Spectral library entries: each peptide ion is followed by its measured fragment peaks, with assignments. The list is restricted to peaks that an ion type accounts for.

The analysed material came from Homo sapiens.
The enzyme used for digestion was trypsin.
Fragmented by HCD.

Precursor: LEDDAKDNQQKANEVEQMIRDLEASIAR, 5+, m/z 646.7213
mz[175.119] = 260 [y1+]
mz[215.139] = 999 [a2+]
mz[229.129] = 110 [y2-NH3+]
mz[243.134] = 404 [b2+]
mz[246.155] = 190 [y2+]
mz[446.271] = 312 [y4+]
mz[517.309] = 455 [y5+]
mz[572.328] = 182 [y10++]
mz[637.851] = 270 [y11++]
mz[691.698] = 115 [y18+++]
mz[693.369] = 136 [y12-NH3++]
mz[701.876] = 893 [y12++]
mz[757.398] = 213 [y13-H2O++]
mz[759.435] = 102 [y7+]
mz[766.398] = 940 [y13++]
mz[815.939] = 229 [y14++]
mz[816.437] = 252 [y14++ iso1]
mz[853.429] = 265 [y22+++]
mz[880.451] = 104 [y15++]
mz[937.475] = 397 [y16++]
mz[937.975] = 533 [y16++ iso1]
mz[958.148] = 139 [y25+++]
mz[972.992] = 723 [y17++]
mz[1037.045] = 131 [y18++]
P(correct): 0.99